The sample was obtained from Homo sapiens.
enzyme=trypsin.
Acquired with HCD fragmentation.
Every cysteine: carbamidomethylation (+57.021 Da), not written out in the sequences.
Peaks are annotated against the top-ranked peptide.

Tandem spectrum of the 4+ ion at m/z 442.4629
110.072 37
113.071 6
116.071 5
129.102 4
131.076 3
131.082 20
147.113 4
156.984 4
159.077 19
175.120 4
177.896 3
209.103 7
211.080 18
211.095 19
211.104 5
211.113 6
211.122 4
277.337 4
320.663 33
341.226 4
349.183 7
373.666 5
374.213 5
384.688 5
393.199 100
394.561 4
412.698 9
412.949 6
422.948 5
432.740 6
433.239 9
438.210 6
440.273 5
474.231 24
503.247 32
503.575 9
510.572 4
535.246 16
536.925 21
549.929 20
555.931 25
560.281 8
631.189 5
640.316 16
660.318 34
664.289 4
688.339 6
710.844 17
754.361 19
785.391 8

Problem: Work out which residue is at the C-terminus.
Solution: R, that is, arginine.

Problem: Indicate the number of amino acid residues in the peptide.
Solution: 17 residues.

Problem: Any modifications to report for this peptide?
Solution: No, nothing to report.

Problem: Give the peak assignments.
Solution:
| m/z | ion |
|---|---|
| 110.072 | imm(H) |
| 131.082 | a2 |
| 159.077 | b2 |
| 175.120 | y1 |
| 320.663 | y5^2 |
| 374.213 | y3 |
| 438.210 | precursor-17^4 |
| 474.231 | y13^3 |
| 503.247 | y14^3 |
| 536.925 | y15^3 |
| 555.931 | y16^3 |
| 640.316 | y5 |
| 660.318 | y12^2 |
| 710.844 | y13^2 |
| 754.361 | y14^2 |

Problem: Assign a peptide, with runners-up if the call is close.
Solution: {"TGTSTGGRQGSHHEQAR": "99%"}

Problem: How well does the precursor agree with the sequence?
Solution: The error is +1.2 ppm, given a calculated m/z of 442.4624.

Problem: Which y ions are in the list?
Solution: y1, y3, y5, y12, y13, y14, y15 and y16.